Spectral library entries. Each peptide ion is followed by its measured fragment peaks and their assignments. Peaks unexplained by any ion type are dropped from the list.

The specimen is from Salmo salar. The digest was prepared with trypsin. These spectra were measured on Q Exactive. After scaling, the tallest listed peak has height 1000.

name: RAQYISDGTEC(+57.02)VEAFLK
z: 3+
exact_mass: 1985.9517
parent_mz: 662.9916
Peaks
173.13 , 1000 <internal IS-CO>
201.12 , 595 <internal IS>
229.12 , 329 <internal VE>
260.20 , 252 <y2>
300.15 , 112 <internal VEA>
316.15 , 215 <internal ISD>
348.16 , 101 <internal EAF>
356.20 , 359 <b3>
389.15 , 118 <internal EC(+57.02)V>
407.27 , 215 <y3>
460.18 , 99 <internal C(+57.02)VEA>
478.30 , 266 <y4>
491.27 , 356 <a4>
519.27 , 811 <b4>
604.36 , 350 <a5>
607.34 , 341 <y5>
632.35 , 533 <b5>
706.41 , 292 <y6>
719.38 , 196 <b6>
834.41 , 432 <b7>
866.45 , 397 <y7>
891.43 , 287 <b8>
974.47 , 210 <b9-H2O>
992.48 , 105 <b9>
995.49 , 149 <y8>
1121.52 , 114 <b10>
Certainty: secure, 99%

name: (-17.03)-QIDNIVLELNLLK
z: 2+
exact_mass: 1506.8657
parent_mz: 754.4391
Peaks
197.13 , 416 <a2>
225.12 , 279 <b2>
340.15 , 332 <b3>
357.18 , 265 <internal ELN>
426.20 , 345 <a4>
454.19 , 648 <b4>
487.32 , 244 <y4>
539.28 , 291 <a5>
567.28 , 1000 <b5>
600.41 , 260 <y5>
649.32 , 94 <b6-NH3>
666.35 , 106 <b6>
729.44 , 276 <y6>
842.53 , 841 <y7>
941.60 , 775 <y8>
Certainty: secure, 99%

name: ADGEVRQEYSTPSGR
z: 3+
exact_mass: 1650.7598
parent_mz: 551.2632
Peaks
159.08 , 119 <a2>
175.12 , 437 <y1>
187.07 , 412 <b2>
208.62 , 97 <y4++>
259.14 , 85 <y5++>
416.23 , 1000 <y4>
517.27 , 174 <y5>
604.30 , 521 <y6>
640.32 , 685 <y11++>
724.84 , 124 <y13-NH3++>
733.35 , 964 <y13++>
790.86 , 363 <y14++>
885.41 , 199 <b8>
Certainty: secure, 99%